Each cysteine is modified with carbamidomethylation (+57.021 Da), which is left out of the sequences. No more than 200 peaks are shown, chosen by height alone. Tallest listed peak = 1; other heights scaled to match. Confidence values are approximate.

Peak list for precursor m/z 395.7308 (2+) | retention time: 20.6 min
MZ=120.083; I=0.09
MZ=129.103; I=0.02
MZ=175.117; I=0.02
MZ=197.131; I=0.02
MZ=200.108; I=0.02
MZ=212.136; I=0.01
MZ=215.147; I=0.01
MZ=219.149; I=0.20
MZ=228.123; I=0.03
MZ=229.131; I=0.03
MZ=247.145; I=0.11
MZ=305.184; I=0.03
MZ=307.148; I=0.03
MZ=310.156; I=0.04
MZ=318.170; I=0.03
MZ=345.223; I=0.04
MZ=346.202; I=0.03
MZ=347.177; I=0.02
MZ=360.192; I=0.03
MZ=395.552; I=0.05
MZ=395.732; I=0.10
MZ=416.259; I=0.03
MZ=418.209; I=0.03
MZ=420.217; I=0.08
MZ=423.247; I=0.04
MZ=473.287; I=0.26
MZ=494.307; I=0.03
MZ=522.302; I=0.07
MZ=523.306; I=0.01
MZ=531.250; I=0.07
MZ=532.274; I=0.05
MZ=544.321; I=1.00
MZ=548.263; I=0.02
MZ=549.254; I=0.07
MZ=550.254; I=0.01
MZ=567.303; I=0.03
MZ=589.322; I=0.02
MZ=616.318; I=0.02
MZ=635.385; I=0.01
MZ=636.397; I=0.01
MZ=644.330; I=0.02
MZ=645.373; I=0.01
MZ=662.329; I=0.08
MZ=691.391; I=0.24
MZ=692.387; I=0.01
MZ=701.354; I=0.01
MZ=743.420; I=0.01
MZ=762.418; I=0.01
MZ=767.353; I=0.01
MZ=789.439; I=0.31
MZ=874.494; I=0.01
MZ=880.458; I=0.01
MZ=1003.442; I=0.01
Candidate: VFAGAVAR (99%)
Mods: none; Chemical formula: C36H59N11O9; Monoisotopic mass: 789.4497 Da; Matched intensity: 63%; Cleavages seen: 6 of 7; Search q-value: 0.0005
Ions assigned: 120.083 [Imm-F]; 175.117 [y1]; 219.149 [a2]; 229.131 [b2-H2O]; 247.145 [b2]; 318.170 [b3]; 345.223 [y3]; 346.202 [y7++]; 347.177 [int. FAGA]; 395.732 [p++]; 416.259 [y4]; 473.287 [y5]; 544.321 [y6]; 691.391 [y7]; 692.387 [y7 isotope]

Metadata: Proteolysis was carried out with trypsin.